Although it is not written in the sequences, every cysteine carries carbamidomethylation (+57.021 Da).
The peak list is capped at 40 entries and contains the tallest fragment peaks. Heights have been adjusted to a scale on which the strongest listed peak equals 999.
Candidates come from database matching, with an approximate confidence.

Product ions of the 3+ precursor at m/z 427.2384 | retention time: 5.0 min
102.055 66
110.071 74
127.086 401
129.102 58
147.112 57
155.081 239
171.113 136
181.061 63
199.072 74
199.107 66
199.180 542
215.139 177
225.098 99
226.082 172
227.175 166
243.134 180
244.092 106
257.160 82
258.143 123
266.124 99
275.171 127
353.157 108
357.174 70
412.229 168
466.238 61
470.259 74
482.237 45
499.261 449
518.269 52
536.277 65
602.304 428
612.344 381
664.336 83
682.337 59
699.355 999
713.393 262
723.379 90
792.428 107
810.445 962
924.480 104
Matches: {"LLENPTISHQK": "99%"}
Monoisotopic mass: 1278.6932 Da
Explained intensity: 69%
Backbone bonds with an ion: 9 of 10
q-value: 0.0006
Residues whose order the peaks leave open: none
Assigned peaks: 102.055 is immonium E | 110.071 is immonium H | 129.102 is y1-H2O | 147.112 is y1 | 171.113 is int(PT-CO) | 199.107 is int(PT) | 199.180 is a2 | 215.139 is int(TI) | 225.098 is int(SH) | 226.082 is int(EN-H2O) | 227.175 is b2 | 243.134 is int(LE) | 244.092 is int(EN) | 257.160 is y2-H2O | 258.143 is y2-NH3 | 266.124 is int(HQ) | 275.171 is y2 | 353.157 is int(SHQ) | 357.174 is int(LEN) | 412.229 is y3 | 466.238 is int(ISHQ) | 470.259 is b4 | 482.237 is y4-NH3 | 499.261 is y4 | 536.277 is int(PTISH) | 612.344 is y5 | 664.336 is int(PTISHQ) | 713.393 is y6 | 792.428 is y7-H2O | 810.445 is y7 | 924.480 is y8

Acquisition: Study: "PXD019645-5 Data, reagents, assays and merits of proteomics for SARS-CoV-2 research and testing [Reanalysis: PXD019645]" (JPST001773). Proteolytic enzyme: trypsin. Instrument | Orbitrap Fusion Lumos.